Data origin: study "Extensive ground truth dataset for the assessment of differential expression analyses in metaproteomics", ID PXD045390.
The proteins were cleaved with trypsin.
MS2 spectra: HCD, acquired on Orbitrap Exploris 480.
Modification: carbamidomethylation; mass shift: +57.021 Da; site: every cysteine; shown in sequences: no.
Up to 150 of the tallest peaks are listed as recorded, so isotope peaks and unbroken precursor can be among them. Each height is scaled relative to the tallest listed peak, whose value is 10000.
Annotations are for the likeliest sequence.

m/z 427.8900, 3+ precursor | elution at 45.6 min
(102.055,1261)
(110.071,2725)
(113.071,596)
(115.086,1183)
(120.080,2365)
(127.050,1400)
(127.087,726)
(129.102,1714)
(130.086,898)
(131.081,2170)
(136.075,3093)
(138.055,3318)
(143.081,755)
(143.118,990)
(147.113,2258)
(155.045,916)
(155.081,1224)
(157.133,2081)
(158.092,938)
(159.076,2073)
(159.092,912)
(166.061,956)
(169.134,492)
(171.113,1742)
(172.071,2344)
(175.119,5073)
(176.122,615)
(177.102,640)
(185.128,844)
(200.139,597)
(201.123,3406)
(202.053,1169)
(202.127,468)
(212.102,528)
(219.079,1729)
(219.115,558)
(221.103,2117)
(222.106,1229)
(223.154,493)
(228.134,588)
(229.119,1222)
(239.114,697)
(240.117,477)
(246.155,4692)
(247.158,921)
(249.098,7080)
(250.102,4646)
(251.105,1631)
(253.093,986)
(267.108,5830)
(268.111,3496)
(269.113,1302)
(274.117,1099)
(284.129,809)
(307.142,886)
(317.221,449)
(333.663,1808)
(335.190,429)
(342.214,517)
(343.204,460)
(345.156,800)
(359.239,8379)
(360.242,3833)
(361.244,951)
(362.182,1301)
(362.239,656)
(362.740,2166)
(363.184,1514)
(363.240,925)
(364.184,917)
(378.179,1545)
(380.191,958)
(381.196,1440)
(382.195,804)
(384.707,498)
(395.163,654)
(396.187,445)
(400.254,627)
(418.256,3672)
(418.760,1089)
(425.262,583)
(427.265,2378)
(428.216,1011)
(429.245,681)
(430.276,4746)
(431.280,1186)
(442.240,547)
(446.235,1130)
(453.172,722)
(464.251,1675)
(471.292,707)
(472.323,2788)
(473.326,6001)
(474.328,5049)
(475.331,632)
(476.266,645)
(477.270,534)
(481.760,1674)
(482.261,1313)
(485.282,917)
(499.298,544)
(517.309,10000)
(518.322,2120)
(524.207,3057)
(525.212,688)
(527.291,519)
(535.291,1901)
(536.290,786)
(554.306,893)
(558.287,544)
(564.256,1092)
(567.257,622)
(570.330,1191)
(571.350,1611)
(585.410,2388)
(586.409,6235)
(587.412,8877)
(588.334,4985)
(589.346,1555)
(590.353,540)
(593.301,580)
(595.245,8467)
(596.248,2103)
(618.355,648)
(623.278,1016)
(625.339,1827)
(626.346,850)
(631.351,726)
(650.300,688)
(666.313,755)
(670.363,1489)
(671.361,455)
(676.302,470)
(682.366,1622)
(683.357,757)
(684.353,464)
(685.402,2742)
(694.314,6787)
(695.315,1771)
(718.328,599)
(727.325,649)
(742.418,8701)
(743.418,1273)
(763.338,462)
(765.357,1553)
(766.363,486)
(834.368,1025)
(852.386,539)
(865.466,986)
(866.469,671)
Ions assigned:
- 175.12: y1
- 246.16: y2
- 359.24: y3
- 430.28: y4
- 517.31: y5
- 143.08: b2
- 395.16: b4
- 524.21: b5
- 595.25: b6
- 694.31: b7
- 765.36: b8
- 852.39: b9
- 158.09: y1-NH3
- 342.21: y3-NH3
- 499.30: y5-H2O
- 570.33: y6-H2O
- 676.30: b7-H2O
- 834.37: b9-H2O
- 115.09: a2
- 453.17: internal ADHE
- 102.06: E immonium
- 110.07: H immonium
- 176.12: y1+i
- 247.16: y2+i
- 360.24: y3+i
- 361.24: y3+2i
- 431.28: y4+i
- 525.21: b5+i
- 596.25: b6+i
- 695.32: b7+i
- 766.36: b8+i
Ranking:
1. AADHEAVASALAR, near certain
Mods: none; Chemical formula: C53H88N18O19; Monoisotopic mass: 1280.6473 Da; Precursor mass error: +0.7 ppm; Explained intensity: 29%; Bonds covered: 10 of 12; Observed mass: 1280.648 Da
Probably mixed in: GKGSVEYWACK [z=3] - y1 147.11, y2 307.14, y3 378.18, b5 429.25, b6 558.29, y4 564.26, y5 727.33